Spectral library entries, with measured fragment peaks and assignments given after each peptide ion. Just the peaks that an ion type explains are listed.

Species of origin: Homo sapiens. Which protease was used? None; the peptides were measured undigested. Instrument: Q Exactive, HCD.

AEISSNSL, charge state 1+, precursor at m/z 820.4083
moz = 86.097 | height = 100 | id = imm(L/I)
moz = 201.087 | height = 80 | id = b(2)
moz = 314.172 | height = 58 | id = b(3)
moz = 490.213 | height = 57 | id = y(5)-NH3
moz = 401.203 | height = 52 | id = b(4)
moz = 507.240 | height = 43 | id = y(5)
moz = 201.124 | height = 42 | id = y(2)-H2O
moz = 402.200 | height = 39 | id = y(4)-H2O
moz = 489.235 | height = 39 | id = y(5)-H2O
moz = 202.082 | height = 37 | id = int(SN)
moz = 376.147 | height = 37 | id = int(SSNS)
moz = 289.114 | height = 31 | id = int(SSN)
moz = 689.309 | height = 29 | id = b(7)
moz = 603.296 | height = 29 | id = y(6)-NH3
moz = 87.056 | height = 28 | id = imm(N)
moz = 803.379 | height = 26 | id = prec-NH3
moz = 420.208 | height = 25 | id = y(4)
moz = 470.223 | height = 25 | id = b(5)-H2O
moz = 219.134 | height = 23 | id = y(2)
moz = 383.192 | height = 23 | id = b(4)-H2O
moz = 584.266 | height = 20 | id = b(6)-H2O
moz = 620.330 | height = 19 | id = y(6)
moz = 333.178 | height = 19 | id = y(3)
moz = 315.168 | height = 17 | id = y(3)-H2O
moz = 132.102 | height = 17 | id = y(1)
moz = 243.133 | height = 16 | id = int(EI)
moz = 403.185 | height = 15 | id = y(4)-NH3
moz = 488.236 | height = 15 | id = b(5)
moz = 802.389 | height = 14 | id = prec-H2O
moz = 271.104 | height = 13 | id = int(SSN-H2O)
moz = 173.093 | height = 12 | id = a(2)
Estimated probability: 99%

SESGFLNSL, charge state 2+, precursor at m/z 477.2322
moz = 86.097 | height = 100 | id = imm(L/I)
moz = 189.087 | height = 57 | id = a(2)
moz = 132.102 | height = 52 | id = y(1)
moz = 217.082 | height = 46 | id = b(2)
moz = 219.134 | height = 34 | id = y(2)
moz = 120.081 | height = 24 | id = imm(F)
moz = 292.129 | height = 19 | id = int(SGF)
moz = 315.166 | height = 14 | id = y(3)-H2O
moz = 490.193 | height = 12 | id = b(5)-H2O
moz = 508.204 | height = 10 | id = b(5)
moz = 87.056 | height = 9 | id = imm(N)
moz = 201.125 | height = 9 | id = y(2)-H2O
moz = 603.278 | height = 8 | id = b(6)-H2O
moz = 480.206 | height = 8 | id = a(5)
moz = 405.212 | height = 7 | id = int(SGFL)
moz = 316.148 | height = 7 | id = y(3)-NH3
moz = 343.124 | height = 6 | id = b(4)-H2O
moz = 719.371 | height = 6 | id = y(7)-H2O
moz = 429.237 | height = 5 | id = y(4)-NH3
moz = 428.250 | height = 5 | id = y(4)-H2O
moz = 102.056 | height = 5 | id = imm(E)
Estimated probability: 98%

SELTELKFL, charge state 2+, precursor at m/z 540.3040
moz = 217.082 | height = 100 | id = b(2)
moz = 189.087 | height = 60 | id = a(2)
moz = 86.097 | height = 46 | id = imm(L/I)
moz = 120.081 | height = 16 | id = imm(F)
moz = 132.102 | height = 13 | id = y(1)
moz = 750.439 | height = 12 | id = y(6)
moz = 407.266 | height = 10 | id = y(3)
moz = 344.181 | height = 9 | id = int(ELT)
moz = 863.523 | height = 9 | id = y(7)
moz = 279.170 | height = 7 | id = y(2)
moz = 330.167 | height = 6 | id = b(3)
moz = 649.392 | height = 6 | id = y(5)
moz = 732.431 | height = 6 | id = y(6)-H2O
moz = 520.350 | height = 5 | id = y(4)
moz = 84.081 | height = 5 | id = imm(K-NH3)
moz = 326.171 | height = 4 | id = int(ELT-H2O)
moz = 102.055 | height = 4 | id = imm(E)
moz = 457.268 | height = 4 | id = int(LTEL)
Estimated probability: 99%